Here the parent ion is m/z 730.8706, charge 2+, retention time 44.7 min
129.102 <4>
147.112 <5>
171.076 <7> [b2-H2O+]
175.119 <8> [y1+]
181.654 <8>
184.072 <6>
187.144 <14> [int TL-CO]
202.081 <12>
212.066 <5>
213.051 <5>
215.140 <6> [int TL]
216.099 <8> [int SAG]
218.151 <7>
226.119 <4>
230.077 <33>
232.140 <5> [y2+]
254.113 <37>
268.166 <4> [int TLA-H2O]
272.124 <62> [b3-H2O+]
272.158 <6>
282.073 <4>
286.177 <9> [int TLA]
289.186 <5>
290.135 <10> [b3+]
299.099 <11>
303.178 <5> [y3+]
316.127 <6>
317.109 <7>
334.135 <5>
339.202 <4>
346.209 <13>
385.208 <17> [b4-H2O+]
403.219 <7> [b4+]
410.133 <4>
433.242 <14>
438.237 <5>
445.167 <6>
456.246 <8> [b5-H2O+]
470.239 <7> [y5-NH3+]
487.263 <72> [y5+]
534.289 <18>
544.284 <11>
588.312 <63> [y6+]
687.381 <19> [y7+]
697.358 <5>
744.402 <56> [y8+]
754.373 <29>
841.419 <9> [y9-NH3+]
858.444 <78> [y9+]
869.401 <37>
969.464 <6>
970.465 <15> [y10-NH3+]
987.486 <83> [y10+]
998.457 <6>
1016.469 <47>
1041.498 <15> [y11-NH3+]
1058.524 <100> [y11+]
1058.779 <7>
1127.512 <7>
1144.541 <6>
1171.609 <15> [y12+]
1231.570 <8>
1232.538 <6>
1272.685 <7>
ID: STTLAENGVTPSAGR
P(correct): 99%
Formula: C59H101N19O24 | Calculated mass: 1459.7267 Da | Error: -0.0 ppm | Matched intensity: 63% | Bond coverage: 11 of 14 | Source protein: Putative S-adenosyl-L-methionine-dependent methyltransferase Rv0146 (Rv0146, P9WFJ3) | Residues: 141-155
Likely also present: NDSQFDGYTSGAAK (2+), giving y1+ = 147.112, y2+ = 218.151, b2+ = 230.077, y3+ = 289.186, b3+ = 317.109, y4+ = 346.209, y5+ = 433.242, b4+ = 445.167, y6+ = 534.289, y7+ = 697.358, y8+ = 754.373, y9+ = 869.401, y10+ = 1016.469

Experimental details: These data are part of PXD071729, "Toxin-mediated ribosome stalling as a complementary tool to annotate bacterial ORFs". Organism of origin: Mycobacterium tuberculosis H37Rv. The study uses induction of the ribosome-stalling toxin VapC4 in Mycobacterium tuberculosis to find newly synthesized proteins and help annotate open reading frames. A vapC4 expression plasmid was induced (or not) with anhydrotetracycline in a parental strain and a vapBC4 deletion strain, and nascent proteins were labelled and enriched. Digestion: trypsin. Acquisition was done on Orbitrap Eclipse.